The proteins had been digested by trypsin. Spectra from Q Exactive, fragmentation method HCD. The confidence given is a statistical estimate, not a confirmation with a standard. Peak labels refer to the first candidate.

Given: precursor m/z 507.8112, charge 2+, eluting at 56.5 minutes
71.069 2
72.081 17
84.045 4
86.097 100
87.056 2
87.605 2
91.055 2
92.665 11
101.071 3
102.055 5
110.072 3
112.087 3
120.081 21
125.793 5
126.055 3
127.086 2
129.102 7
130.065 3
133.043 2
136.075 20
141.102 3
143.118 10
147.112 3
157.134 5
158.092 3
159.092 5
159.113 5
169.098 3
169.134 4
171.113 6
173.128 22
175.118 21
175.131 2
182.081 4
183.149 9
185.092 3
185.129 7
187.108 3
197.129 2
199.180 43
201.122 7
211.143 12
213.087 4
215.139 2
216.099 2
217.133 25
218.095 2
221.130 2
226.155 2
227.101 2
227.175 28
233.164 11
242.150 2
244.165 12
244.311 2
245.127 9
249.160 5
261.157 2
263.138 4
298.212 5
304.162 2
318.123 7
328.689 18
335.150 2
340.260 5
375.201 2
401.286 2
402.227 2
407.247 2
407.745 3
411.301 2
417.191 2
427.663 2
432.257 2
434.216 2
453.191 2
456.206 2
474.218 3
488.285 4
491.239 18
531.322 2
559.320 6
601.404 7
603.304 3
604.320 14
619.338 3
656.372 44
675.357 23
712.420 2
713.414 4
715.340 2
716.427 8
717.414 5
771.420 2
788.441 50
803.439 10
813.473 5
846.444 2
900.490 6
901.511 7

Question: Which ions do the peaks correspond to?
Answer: y1 +R 175.12, y2 +C[Carbamidomethyl] 335.15, y3 +V 434.22, y4 +G 491.24, y5 +L 604.32, y6 +A 675.36, y7 +L 788.44, b2 +II 227.18, b3 +L 340.26, y1-17 158.09, y2-17 318.12, y3-17 417.19, y7-17 771.42, a2 199.18, int(LG-28) 143.12, int(LA-28) 157.13, int(LG) 171.11, int(LA) 185.13, int(ALG) 242.15, int(ILA) 298.21, immonium V 72.08, immonium L/I 86.10, immonium R-17 112.09, immonium C(cam) 133.04

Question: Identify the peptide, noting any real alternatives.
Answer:
* IILALGVC[Carbamidomethyl]R - 0.99

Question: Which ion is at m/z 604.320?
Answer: m/z 604.320, ion y5, the last 5 residues (LGVCR), charge 1+.

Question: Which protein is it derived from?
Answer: Transcobalamin-1 (TCN1, P20061), residues 98 to 106.